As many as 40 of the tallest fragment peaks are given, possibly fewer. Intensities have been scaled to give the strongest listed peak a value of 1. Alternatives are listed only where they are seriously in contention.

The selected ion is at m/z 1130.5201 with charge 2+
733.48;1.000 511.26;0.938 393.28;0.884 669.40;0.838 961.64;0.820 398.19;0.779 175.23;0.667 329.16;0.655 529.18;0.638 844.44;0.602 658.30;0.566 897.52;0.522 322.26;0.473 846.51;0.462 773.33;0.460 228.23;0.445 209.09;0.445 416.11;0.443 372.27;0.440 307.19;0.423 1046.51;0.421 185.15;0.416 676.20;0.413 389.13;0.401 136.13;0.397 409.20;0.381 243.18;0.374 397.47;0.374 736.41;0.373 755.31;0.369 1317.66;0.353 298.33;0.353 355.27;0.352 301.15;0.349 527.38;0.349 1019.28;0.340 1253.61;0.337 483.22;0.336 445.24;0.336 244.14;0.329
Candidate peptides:
#1 (pyro)-EGC(cam)SLEDAVENIDIGGPTM(ox)VR (prob. 0.75)
Neutral mass: 2259.026 Da
Interpreted peaks:
- y(1), 175.23
- y(6), 676.20
- y(7), 733.48
- y(8), 846.51
- y(9), 961.64
- y(12), 1317.66
- y(19)++, 1046.51
- b(3), 329.16
- b(4), 416.11
- b(5), 529.18
- b(6), 658.30
- b(7), 773.33
- b(8), 844.44
- b(4)-H2O, 398.19
- b(5)-H2O, 511.26
- b(7)-H2O, 755.31
- a(3), 301.15

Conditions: Enzyme: trypsin. Run on Orbitrap Fusion Lumos. Fragment tolerance: 0.5 m/z.